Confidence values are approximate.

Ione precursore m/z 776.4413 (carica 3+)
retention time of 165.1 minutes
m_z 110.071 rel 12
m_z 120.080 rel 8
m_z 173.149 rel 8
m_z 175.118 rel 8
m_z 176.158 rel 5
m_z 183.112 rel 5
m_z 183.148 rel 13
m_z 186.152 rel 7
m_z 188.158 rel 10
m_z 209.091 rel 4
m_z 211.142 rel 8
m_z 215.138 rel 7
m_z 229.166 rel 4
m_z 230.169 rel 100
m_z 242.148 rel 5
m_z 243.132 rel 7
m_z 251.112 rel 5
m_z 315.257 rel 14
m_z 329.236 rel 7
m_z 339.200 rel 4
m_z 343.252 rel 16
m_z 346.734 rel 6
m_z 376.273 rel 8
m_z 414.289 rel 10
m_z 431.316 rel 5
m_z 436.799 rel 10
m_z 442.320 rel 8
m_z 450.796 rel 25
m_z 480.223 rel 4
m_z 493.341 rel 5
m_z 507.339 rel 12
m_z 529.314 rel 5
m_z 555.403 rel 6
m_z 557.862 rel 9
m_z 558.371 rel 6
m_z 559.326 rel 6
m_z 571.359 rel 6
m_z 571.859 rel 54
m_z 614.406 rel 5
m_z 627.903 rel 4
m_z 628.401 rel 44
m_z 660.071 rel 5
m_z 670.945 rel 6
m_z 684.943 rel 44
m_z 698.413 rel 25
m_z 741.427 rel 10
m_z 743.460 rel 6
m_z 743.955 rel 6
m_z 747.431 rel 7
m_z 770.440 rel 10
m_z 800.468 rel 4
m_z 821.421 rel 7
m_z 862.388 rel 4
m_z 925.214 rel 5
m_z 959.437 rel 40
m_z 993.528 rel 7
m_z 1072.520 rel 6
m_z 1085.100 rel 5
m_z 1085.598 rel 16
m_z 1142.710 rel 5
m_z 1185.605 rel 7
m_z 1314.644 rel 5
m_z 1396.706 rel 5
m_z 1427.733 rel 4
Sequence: (tmt)-IAK(tmt)ELEIIPLQRDDES (confidence 0.65); else (tmt)-IAK(tmt)EIEIIPLQRDDES (confidence 0.30)
I/L variants: identical fragment masses.
Explained peaks (top candidate):
- int. IP-CO, 183.15
- int. IP, 211.14
- int. EL-CO, 215.14
- cleaved tag, 230.17
- int. LQ, 242.15
- int. EL, 243.13
- a1, 315.26
- int. PLQ, 339.20
- b1, 343.25
- b2, 414.29
- b4++, 450.80
- y8++, 480.22
- b5++, 507.34
- b6++, 571.86
- b7++, 628.40
- b8++, 684.94
- p-H2O+++, 770.44
- y7, 862.39
- y8, 959.44
- y9, 1072.52
- b6, 1142.71
- y10, 1185.61
- y11, 1314.64
- y12, 1427.73

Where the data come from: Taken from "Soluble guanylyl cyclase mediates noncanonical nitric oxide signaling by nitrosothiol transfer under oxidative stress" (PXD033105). Species in the dataset: Mus musculus and Rattus norvegicus. Digested with trypsin. The instrument was Q Exactive HF.